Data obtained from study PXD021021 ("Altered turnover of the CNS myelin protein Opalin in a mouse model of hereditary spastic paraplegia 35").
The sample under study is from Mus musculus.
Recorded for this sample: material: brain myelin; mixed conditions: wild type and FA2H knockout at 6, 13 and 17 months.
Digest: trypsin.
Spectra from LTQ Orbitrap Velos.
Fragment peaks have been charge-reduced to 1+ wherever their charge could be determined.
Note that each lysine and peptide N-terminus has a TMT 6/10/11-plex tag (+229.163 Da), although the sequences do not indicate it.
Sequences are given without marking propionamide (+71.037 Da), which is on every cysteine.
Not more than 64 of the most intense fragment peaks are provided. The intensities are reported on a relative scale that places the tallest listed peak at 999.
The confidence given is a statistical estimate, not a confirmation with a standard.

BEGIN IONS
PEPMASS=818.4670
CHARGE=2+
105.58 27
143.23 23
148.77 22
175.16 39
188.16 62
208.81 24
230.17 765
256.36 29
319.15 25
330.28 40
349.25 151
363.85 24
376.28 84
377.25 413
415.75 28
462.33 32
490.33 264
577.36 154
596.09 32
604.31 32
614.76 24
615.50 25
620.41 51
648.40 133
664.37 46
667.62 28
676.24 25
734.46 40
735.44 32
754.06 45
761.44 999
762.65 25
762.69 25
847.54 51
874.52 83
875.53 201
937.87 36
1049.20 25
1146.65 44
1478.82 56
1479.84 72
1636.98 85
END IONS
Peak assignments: 761.44 = y4 | 230.17 = whole tag | 377.25 = b1 | 490.33 = b2 | 875.53 = b6 | 577.36 = b3 | 349.25 = a1 | 648.40 = b4 | 376.28 = y1 | 874.52 = y5 | 847.54 = a6 | 664.37 = y3 | 1146.65 = b8
Peptide matches:
* FISANLPCNK (prob. 0.99)
Formula: C68[13C]8H124N16[15N]2O19S | Calculated monoisotopic mass: 1634.9220 Da | Explained intensity: 77% | Bond coverage: 9 of 9 | Species: Mus musculus | Order not fixed by the main ion series: none